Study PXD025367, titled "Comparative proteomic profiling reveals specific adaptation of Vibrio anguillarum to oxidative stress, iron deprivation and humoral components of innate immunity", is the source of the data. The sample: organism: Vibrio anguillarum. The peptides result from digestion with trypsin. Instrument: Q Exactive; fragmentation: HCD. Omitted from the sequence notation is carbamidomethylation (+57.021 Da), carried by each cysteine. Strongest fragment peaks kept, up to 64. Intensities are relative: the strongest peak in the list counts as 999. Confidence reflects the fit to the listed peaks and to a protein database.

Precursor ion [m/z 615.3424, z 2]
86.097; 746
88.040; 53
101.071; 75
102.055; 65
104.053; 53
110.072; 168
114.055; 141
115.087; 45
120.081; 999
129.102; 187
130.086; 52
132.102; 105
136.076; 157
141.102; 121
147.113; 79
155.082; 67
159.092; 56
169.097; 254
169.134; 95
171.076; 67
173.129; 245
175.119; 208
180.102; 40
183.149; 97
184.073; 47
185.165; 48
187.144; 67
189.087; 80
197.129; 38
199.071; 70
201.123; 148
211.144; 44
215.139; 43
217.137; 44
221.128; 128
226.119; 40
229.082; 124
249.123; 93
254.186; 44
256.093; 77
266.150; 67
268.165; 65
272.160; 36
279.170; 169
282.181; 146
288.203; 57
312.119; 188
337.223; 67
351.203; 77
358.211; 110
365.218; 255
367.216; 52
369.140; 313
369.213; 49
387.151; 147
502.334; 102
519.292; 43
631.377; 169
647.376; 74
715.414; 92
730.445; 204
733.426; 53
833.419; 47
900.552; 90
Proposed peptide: (+42.01)-ADTGLVETLLR [99%]
Calculated monoisotopic mass: 1228.6663 Da
Mass error: +3.2 ppm
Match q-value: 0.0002
Residues the ladder does not order: T8-L9
Fragment matches: immonium L/I 86.097, immonium D 88.040, immonium E 102.055, b1 114.055, y1 175.119, b2 229.082, int(TGL) 272.160, y2 288.203, b3-H2O 312.119, b4-H2O 369.140, b4 387.151, y4 502.334, y5 631.377, y6 730.445, y8 900.552